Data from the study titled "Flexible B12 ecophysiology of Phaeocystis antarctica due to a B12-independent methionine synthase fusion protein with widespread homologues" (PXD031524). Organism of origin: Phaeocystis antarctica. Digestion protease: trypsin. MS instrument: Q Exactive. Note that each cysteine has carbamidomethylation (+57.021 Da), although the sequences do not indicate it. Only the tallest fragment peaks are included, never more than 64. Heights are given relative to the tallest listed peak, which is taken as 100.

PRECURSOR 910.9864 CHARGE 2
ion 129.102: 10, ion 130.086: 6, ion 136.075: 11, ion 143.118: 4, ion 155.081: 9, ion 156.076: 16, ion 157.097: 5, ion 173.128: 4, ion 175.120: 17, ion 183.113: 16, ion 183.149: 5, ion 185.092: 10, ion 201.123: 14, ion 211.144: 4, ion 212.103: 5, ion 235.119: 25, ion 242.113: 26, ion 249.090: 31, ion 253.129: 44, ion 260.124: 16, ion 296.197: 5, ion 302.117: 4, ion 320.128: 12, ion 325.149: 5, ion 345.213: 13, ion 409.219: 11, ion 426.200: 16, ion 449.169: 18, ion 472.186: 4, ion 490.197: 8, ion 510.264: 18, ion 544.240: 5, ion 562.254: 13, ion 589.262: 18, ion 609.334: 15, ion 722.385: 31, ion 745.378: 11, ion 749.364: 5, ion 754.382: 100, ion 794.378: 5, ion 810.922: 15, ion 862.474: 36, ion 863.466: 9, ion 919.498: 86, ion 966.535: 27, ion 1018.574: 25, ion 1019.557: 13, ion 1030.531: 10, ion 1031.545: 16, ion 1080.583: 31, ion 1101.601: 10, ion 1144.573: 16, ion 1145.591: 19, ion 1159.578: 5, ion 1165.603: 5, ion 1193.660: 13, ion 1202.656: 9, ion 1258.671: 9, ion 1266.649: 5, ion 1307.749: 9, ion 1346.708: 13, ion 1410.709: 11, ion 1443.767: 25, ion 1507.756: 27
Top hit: VTLPGSTM(+15.99)VGPGVVTSFR
ID confidence: 0.99
Theoretical neutral mass: 1819.9502 Da
Precursor mass error: +4.4 ppm
Cleavages seen: 12 of 17
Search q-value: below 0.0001
Precursor neutral mass: 1819.958 Da
Residues whose order the peaks leave open: V1-T2, G5-S6, P11-V13, S16-F17
Annotation: {"129.102": "VG-28 internal", "155.081": "PG internal", "157.097": "VG internal", "173.128": "a2", "175.120": "y1", "183.113": "b2-18", "183.149": "LP-28 internal", "201.123": "b2", "211.144": "LP internal", "212.103": "GPG internal", "242.113": "PGS internal", "249.090": "TM(+15.99) internal", "296.197": "b3-18", "409.219": "y3", "490.197": "PGSTM(+15.99) internal", "510.264": "y4", "589.262": "PGSTM(+15.99)V internal", "609.334": "y5", "722.385": "y15-64^2+", "745.378": "y15-18^2+", "754.382": "y15^2+", "810.922": "y16^2+", "862.474": "y8", "919.498": "y9", "1018.574": "y10", "1101.601": "y11-64", "1165.603": "y11", "1202.656": "y12-64", "1266.649": "y12", "1346.708": "y14-64", "1410.709": "y14", "1443.767": "y15-64", "1507.756": "y15"}